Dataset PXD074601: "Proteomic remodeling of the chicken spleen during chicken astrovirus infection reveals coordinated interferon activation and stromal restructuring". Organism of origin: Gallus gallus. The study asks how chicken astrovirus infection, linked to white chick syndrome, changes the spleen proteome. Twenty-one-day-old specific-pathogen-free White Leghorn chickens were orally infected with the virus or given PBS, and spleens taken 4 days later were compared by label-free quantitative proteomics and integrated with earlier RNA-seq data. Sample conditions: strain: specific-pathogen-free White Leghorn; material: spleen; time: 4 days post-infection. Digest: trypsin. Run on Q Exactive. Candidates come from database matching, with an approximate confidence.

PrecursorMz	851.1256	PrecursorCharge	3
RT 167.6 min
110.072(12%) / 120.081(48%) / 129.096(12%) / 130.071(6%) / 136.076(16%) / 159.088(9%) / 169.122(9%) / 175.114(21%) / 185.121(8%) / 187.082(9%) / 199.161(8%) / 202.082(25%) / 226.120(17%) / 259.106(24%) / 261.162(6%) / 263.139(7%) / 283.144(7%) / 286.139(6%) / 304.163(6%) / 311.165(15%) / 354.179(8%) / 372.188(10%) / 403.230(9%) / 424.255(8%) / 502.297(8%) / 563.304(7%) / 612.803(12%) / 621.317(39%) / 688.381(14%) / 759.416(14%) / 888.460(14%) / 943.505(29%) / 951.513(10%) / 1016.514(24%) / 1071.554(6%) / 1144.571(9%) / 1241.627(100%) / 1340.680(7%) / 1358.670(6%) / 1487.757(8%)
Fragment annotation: 120.081 (imm F), 202.082 (b2), 226.120 (internal PQ), 259.106 (b3), 261.162 (internal LF), 304.163 (y2), 354.179 (b4-H2O), 372.188 (b4), 403.230 (y3), 424.255 (internal LPVN), 502.297 (y4), 612.803 (y10-NH3^2+), 621.317 (y10^2+), 688.381 (y5), 759.416 (y6), 888.460 (y7), 951.513 (b10), 1016.514 (y8), 1144.571 (y9), 1241.627 (y10), 1340.680 (y11), 1487.757 (y12)
What it could be:
* NSGLPVNIGVLFVPQQEAWVVER: 99%
Precursor mass error: -1.8 ppm | Share of listed intensity explained: 69% | Backbone bonds with an ion: 15 of 22 | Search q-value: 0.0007 | Protein: Stomatin-like protein 2, mitochondrial (STOML2, A0A8V0YBI3) | Position in protein: 34-56 | Organism: Gallus gallus | Neutral mass: 2550.355 Da | Specificity: one end was not made by the enzyme